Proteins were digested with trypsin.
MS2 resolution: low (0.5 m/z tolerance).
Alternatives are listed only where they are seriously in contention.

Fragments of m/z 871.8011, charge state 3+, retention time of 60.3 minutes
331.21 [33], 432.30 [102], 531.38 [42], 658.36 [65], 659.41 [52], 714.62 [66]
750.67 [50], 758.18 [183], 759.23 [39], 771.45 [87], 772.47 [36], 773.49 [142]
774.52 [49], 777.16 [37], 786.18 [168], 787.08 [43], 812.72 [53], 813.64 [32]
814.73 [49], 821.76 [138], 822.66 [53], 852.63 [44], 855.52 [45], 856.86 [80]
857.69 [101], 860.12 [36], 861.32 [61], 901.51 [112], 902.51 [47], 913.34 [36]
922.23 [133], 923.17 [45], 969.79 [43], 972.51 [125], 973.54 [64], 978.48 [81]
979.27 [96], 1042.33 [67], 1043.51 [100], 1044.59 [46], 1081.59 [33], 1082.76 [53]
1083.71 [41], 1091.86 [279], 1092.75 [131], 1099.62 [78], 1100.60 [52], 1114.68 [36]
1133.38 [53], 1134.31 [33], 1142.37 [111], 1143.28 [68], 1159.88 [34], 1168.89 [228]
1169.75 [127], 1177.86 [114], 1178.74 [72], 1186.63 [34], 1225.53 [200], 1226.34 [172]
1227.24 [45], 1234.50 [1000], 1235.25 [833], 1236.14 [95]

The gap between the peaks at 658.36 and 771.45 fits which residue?
Observed difference: 113.09. Matching residue: leucine or isoleucine (L/I). Residue mass: 113.08.

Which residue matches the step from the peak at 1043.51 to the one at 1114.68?
The gap equals 71.17 and corresponds to alanine (A), which has a residue mass of 71.04.

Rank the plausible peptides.
IAATDSVINTLSGQQAAAQNQVTAIK 99%

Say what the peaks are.
331.21 -> y3; 432.30 -> y4; 531.38 -> y5; 773.49 -> y7; 901.51 -> y8; 972.51 -> y9; 1043.51 -> y10; 1114.68 -> y11; 714.62 -> y14++; 758.18 -> y15++; 922.23 -> y18++; 658.36 -> b7; 771.45 -> b8; 1099.62 -> b11; 1186.63 -> b12; 786.18 -> b16++; 821.76 -> b17++; 856.86 -> b18++; 1091.86 -> b22++; 1142.37 -> b23++; 1177.86 -> b24++; 1234.50 -> b25++; 1081.59 -> b11-H2O; 1168.89 -> b24-H2O++; 978.48 -> y19++ or b20++; 772.47 -> b8 isotope; 774.52 -> y7 isotope; 902.51 -> y8 isotope; 973.54 -> y9 isotope; 1044.59 -> y10 isotope; 1100.60 -> b11 isotope

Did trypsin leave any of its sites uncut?
Zero missed sites.

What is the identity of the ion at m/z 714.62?
The peak at m/z 714.62 is the ion y14++, which here means the last 14 residues (GQQAAAQNQVTAIK), charge 2+.

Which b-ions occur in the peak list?
b7, b8, b11, b12, b16, b17, b18, b22, b23, b24 and b25.